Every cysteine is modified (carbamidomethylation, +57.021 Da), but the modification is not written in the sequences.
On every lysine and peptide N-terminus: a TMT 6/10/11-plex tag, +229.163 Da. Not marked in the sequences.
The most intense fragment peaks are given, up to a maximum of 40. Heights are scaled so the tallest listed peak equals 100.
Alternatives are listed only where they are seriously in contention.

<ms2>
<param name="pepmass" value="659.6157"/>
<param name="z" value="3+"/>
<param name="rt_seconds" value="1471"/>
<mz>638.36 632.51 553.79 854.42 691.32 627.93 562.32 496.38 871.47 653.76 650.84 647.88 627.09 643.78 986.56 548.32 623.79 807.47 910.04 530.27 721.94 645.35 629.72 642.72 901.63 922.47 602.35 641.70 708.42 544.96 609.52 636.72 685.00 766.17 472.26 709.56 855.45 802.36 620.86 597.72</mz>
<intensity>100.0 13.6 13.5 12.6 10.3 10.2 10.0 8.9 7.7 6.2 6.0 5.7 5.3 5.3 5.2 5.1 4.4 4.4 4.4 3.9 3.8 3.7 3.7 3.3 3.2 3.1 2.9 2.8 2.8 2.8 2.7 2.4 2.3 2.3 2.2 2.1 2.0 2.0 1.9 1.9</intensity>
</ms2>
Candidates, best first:
  YSEM[+15.9949]DDHYECLNR	very strong
PTMs: oxidation on M4; Precursor error: +0.5 ppm; Share of listed intensity explained: 27%; Cleavages seen: 6 of 12; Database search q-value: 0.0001; Neutral mass: 1975.825 Da; Order not shown by the fragments: Y1-E3, M4-D5, C10-R13
Fragment matches: y4+ 562.32, y5+ +E 691.32, y6+ +Y 854.42, y7++ +H 496.38, y8++ +D 553.79, y10++ +M[+15.9949]D 685.00, b5+ 871.47, b6+ +D 986.56, b8++ +HY 643.78, b9++ +E 708.42, y6+ iso1 855.45

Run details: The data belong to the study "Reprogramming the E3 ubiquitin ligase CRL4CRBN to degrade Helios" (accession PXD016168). The sample analysed here came from Homo sapiens. The sample: run type: fraction series; strain: Jurkat; material: cells; health: T-cell acute lymphoblastic leukemia cell line; time: 4 hours; tmt channels: vehicle (DMSO) x3, ALV1 1 µM, ALV2 1 µM; fraction: 14. Proteins were digested with trypsin. Fragmentation: CID; instrument: Orbitrap Fusion Lumos. Fragment masses are of low resolution, good to about 0.5 m/z.